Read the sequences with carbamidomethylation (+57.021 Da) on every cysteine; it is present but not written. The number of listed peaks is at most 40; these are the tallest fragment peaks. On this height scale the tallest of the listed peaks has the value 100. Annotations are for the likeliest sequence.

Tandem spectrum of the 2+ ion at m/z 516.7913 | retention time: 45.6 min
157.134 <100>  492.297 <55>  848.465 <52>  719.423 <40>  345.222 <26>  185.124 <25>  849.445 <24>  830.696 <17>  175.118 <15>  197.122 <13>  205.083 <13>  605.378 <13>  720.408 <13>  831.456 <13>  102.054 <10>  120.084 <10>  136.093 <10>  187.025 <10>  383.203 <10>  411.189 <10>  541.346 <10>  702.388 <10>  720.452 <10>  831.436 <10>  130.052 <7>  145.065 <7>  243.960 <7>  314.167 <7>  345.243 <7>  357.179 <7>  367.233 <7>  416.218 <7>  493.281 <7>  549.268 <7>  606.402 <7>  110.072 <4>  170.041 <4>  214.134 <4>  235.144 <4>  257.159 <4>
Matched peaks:
  175.118 y1
  345.222 y3
  492.297 y4
  605.378 y5
  719.423 y6
  848.465 y7
  185.124 b2
  314.167 b3
  257.159 y2-17
  702.388 y6-17
  831.436 y7-17
  416.218 y7-17^2
  411.189 b4-17
  157.134 a2
  357.179 internal-LEN
  102.054 immonium E
Putative peptide: ALENLFAVR (0.90)
Modifications: none | Chemical formula: C47H77N13O13 | Calculated monoisotopic mass: 1031.5764 Da | Mass error: -8.1 ppm | Intensity explained: 64%

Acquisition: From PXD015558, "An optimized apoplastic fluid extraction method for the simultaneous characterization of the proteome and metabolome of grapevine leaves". The sample derives from Vitis vinifera. Experimental condition: material: leaf apoplastic fluid; extract: apoplastic proteins, methanol/ammonium acetate precipitated, in-gel trypsin digest. Digestion: trypsin. The peptides were measured on TripleTOF 6600.